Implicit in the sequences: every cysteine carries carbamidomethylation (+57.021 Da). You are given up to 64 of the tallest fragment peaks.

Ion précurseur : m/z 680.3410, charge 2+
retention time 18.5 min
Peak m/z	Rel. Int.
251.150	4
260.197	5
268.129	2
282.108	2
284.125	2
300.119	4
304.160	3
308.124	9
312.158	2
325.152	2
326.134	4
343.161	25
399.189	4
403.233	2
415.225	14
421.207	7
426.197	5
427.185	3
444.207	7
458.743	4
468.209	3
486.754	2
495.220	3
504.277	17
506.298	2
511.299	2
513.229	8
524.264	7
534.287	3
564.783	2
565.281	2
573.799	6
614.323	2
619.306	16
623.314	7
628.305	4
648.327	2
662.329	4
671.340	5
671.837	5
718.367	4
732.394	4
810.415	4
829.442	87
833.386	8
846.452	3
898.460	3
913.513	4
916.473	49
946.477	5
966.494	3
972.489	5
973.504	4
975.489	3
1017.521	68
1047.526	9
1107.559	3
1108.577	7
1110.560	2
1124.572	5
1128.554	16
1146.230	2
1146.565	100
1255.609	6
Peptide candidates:
  NVETSPIDTVER	99%
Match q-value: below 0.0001 | Observed mass: 1358.667 Da
Labelled peaks: 304.160 = y2; 325.152 = b3-H2O; 326.134 = b3-NH3; 343.161 = b3; 403.233 = y3; 415.225 = y7 2+; 426.197 = b4-H2O; 427.185 = b4-NH3; 444.207 = b4; 458.743 = y8 2+; 504.277 = y4; 513.229 = b5-H2O; 564.783 = y10-H2O 2+; 565.281 = y10-NH3 2+; 614.323 = y11-H2O 2+; 619.306 = y5; 623.314 = y11 2+; 628.305 = b6; 671.340 = prec-H2O 2+; 671.837 = prec-NH3 2+; 732.394 = y6; 829.442 = y7; 898.460 = y8-H2O; 916.473 = y8; 1017.521 = y9; 1128.554 = y10-H2O; 1146.565 = y10

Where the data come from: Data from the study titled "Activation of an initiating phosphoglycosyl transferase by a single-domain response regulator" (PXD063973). Origin (species): Myxococcus xanthus DK 1622. The proteins underwent trypsin digestion. Instrument: Orbitrap Exploris 480, HCD.